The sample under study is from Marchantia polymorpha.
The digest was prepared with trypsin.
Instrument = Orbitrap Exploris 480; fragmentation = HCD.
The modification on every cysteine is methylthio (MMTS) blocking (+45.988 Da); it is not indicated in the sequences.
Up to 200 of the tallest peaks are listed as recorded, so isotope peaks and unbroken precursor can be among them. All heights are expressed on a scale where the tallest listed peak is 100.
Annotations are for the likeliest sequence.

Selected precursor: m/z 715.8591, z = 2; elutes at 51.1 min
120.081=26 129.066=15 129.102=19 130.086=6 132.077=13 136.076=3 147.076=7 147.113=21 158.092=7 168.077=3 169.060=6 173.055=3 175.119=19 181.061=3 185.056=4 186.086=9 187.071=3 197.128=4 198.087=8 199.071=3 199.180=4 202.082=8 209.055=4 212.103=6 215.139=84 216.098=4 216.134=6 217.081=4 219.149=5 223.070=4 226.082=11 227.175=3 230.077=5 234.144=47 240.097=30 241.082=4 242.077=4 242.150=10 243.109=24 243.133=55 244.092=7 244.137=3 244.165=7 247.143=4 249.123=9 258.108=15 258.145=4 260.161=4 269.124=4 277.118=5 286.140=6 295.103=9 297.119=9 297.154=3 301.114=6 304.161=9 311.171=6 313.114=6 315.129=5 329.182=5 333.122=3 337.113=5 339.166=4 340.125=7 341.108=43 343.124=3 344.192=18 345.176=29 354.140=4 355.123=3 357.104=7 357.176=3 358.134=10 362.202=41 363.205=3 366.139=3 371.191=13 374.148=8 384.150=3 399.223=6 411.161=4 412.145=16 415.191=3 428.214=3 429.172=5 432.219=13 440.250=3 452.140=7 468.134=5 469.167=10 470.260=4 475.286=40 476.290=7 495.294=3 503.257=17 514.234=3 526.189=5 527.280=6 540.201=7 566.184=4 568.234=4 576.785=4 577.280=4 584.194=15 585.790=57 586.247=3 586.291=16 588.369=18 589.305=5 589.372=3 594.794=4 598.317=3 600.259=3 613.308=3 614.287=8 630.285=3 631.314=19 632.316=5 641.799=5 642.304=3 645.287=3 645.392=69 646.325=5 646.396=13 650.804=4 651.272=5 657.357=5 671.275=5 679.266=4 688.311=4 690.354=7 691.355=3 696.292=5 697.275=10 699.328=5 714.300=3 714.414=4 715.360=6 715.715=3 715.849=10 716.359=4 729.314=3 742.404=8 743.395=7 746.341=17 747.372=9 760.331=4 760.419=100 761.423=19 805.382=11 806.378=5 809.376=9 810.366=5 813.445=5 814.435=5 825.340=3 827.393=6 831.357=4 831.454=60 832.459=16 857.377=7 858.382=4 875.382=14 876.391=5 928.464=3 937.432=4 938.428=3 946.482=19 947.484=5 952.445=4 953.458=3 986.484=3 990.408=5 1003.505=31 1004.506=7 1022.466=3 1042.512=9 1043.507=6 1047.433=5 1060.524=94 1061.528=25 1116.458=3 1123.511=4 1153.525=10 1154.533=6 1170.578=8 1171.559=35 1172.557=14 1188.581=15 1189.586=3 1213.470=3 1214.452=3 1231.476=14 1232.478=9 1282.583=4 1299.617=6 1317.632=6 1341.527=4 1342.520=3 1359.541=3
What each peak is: 147.113 y1, 234.144 y2, 362.202 y3, 475.286 y4, 588.369 y5, 645.392 y6, 760.419 y7, 831.454 y8, 946.482 y9, 1003.505 y10, 1060.524 y11, 1188.581 y12, 594.794 y12²⁺, 1317.632 y13, 243.133 b2, 371.191 b3, 428.214 b4, 600.259 b6, 129.102 y1-H2O, 130.086 y1-NH3, 216.134 y2-H2O, 344.192 y3-H2O, 345.176 y3-NH3, 742.404 y7-H2O, 743.395 y7-NH3, 813.445 y8-H2O, 814.435 y8-NH3, 928.464 y9-H2O, 986.484 y10-NH3, 1042.512 y11-H2O, 1170.578 y12-H2O, 1171.559 y12-NH3, 585.790 y12-H2O²⁺, 1299.617 y13-H2O, 650.804 y13-NH3²⁺, 825.340 b9-H2O, 215.139 a2, 158.092 internal-QG-CO, 173.055 internal-GD, 186.086 internal-QG, 187.071 internal-DA, 198.087 internal-QS-H2O, 199.180 internal-LL-CO, 216.098 internal-QS, 227.175 internal-LL, 230.077 internal-GGD, 240.097 internal-EQ-H2O, 242.150 internal-LQ, 243.109 internal-QGG, 244.092 internal-GDA, 258.108 internal-EQ, 286.140 internal-N(+0.98)GL, 297.119 internal-EQG-H2O, 301.114 internal-GGDA, 311.171 internal-LQS-H2O, 315.129 internal-EQG, 329.182 internal-LQS, 357.176 internal-AN(+0.98)GL, 358.134 internal-QGGD, 399.223 internal-N(+0.98)GLL, 244.137 b2 M+1, 363.205 y3 M+1, 476.290 y4 M+1, 586.291 y12-H2O²⁺ M+1, 589.372 y5 M+1, 646.396 y6 M+1, 761.423 y7 M+1, 832.459 y8 M+1, 947.484 y9 M+1, 1004.506 y10 M+1, 1043.507 y11-H2O M+1, 1061.528 y11 M+1, 1172.557 y12-NH3 M+1, 1189.586 y12 M+1
Assignment: IEQGGDAN(+0.98)GLLQSK
Match probability: 99%
Other possibilities: none in contention
Precursor mass error: -0.9 ppm
Share of listed intensity explained: 62%
Cleavages seen: 13 of 13
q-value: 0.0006
Neutral mass: 1429.704 Da
Order not fixed by the main ion series: none